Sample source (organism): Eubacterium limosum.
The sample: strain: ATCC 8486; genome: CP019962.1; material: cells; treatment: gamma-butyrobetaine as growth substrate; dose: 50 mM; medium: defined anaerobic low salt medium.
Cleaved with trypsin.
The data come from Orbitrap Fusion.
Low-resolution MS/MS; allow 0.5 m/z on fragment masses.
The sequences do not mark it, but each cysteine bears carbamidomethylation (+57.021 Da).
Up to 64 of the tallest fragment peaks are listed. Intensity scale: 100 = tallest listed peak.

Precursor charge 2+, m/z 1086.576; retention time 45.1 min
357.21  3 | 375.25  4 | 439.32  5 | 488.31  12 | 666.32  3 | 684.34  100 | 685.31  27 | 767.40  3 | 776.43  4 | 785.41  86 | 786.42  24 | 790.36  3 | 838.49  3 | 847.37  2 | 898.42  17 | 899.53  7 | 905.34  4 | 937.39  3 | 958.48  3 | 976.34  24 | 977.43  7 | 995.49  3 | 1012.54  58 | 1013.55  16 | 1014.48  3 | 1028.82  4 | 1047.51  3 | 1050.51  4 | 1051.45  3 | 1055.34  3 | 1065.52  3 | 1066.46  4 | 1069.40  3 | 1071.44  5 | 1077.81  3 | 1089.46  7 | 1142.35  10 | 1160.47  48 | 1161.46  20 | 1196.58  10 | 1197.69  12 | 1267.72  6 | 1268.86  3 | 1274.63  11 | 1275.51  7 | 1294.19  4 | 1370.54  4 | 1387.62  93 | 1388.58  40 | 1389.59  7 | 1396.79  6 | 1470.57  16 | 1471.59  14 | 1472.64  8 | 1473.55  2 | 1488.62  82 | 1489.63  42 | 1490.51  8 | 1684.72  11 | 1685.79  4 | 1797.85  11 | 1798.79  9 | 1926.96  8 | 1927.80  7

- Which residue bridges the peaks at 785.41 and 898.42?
  The residue mass of leucine or isoleucine (L/I) is 113.08, which matches the gap of 113.01.

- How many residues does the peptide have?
  20 residues.

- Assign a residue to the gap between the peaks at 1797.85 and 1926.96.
  Between the peaks lies a gap of 129.11, matching glutamate (E), for which the residue mass is 129.04.

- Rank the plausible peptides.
  DALEAFEEALANITPVLEVK [99%]

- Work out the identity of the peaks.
  357.21: y3-H2O, 375.25: y3, 488.31: y4, 666.32: y6-H2O, 684.34: y6, 685.31: y6 isotope, 767.40: y7-H2O, 776.43: b7, 785.41: y7, 786.42: y7 isotope, 898.42: y8, 899.53: y8 isotope, 905.34: b8, 958.48: b9-H2O, 976.34: b9, 977.43: b9 isotope, 995.49: y9-NH3, 1012.54: y9, 1013.55: y9 isotope, 1065.52: y10-H2O, 1066.46: y10-NH3, 1071.44: b10-H2O, 1089.46: b10, 1142.35: b11-H2O, 1160.47: b11, 1161.46: b11 isotope, 1196.58: y11, 1267.72: y12, 1268.86: y12 isotope, 1274.63: b12, 1275.51: b12 isotope, 1370.54: b13-NH3, 1387.62: b13, 1388.58: b13 isotope, 1396.79: y13, 1470.57: b14-H2O, 1488.62: b14, 1489.63: b14 isotope, 1684.72: b16, 1685.79: b16 isotope, 1797.85: b17, 1798.79: b17 isotope, 1926.96: b18, 1927.80: b18 isotope